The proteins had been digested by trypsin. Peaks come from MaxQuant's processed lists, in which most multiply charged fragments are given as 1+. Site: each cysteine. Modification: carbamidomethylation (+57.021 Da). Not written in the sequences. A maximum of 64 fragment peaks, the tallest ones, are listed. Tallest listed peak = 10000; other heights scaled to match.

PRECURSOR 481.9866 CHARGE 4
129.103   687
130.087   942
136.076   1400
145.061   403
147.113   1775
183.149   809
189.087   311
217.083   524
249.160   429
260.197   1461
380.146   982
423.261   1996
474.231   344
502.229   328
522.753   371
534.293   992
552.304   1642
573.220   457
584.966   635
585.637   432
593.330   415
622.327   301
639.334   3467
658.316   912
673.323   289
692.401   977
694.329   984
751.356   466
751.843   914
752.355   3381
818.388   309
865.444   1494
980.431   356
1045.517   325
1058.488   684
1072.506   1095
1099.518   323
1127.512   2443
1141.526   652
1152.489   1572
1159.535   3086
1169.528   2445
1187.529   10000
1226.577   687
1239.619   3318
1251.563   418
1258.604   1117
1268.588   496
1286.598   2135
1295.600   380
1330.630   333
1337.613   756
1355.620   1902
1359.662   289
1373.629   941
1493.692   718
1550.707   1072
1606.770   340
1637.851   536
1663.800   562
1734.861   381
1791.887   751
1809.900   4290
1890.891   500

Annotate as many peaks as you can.
129.103: y1-H2O
130.087: y1-NH3
136.076: imm Y
145.061: a2
147.113: y1
189.087: SE-CO internal
217.083: SE internal
260.197: y2
380.146: SEY internal
423.261: y3
502.229: SREE internal
534.293: y4-H2O
552.304: y4
584.966: y14(3+)
639.334: y5
751.843: b13(2+)
1058.488: b9
1159.535: a10
1169.528: b10-H2O
1187.529: b10
1239.619: y10
1258.604: a11
1268.588: b11-H2O
1286.598: b11
1355.620: b12-H2O
1373.629: b12
1637.851: y13
1734.861: y14-H2O
1791.887: y15-H2O
1809.900: y15

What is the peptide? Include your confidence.
DGDRELSREEVSEYLK
Reliability: 0.99

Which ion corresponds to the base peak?
The peak at m/z 1187.529 belongs to b10, i.e. the first 10 residues (DGDRELSREE), charge 1+.

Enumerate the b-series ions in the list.
b9, b10, b11, b12 and b13.

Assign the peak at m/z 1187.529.
At m/z 1187.529: b10, corresponding to the first 10 residues (DGDRELSREE), charge 1+.